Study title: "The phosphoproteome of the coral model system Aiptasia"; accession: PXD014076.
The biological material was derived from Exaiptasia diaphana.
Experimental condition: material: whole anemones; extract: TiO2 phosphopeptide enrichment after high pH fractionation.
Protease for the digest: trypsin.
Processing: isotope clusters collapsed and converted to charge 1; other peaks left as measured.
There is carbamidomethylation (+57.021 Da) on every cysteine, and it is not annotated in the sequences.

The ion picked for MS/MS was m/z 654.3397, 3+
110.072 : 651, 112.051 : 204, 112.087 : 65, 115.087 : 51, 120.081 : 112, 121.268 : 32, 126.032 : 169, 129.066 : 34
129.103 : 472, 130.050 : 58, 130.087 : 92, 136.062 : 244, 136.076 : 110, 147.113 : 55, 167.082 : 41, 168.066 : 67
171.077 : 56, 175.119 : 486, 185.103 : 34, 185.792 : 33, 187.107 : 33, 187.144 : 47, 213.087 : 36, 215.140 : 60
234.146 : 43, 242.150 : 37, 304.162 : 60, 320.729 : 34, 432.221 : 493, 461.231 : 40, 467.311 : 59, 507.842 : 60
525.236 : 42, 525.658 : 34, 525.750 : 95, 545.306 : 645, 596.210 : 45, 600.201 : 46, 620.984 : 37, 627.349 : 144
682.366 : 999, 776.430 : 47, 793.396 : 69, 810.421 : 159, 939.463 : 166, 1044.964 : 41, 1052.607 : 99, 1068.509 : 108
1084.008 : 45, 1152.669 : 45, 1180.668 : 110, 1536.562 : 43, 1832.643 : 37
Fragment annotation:
110.072  imm(H)
112.087  imm(R-NH3)
175.119  y1
187.144  LT-CO internal
215.140  LT internal
242.150  IQ internal
304.162  y2
432.221  y3
461.231  y7-H2O++
467.311  b4-H3PO4
525.750  y8-H2O++
545.306  y4
682.366  y5
793.396  y6-NH3
810.421  y6
939.463  y7
1052.607  b9-H3PO4
1068.509  y8
1180.668  b10-H3PO4
Candidate: KRLS(+79.97)LTLEEQHIQER with an M+1 precursor - 0.75; else KRLSLT(+79.97)LEEQHIQER with an M+1 precursor - 0.25
The doubt is over which residue is modified.
Source protein: non-specific serine/threonine protein kinase (A0A913WT59)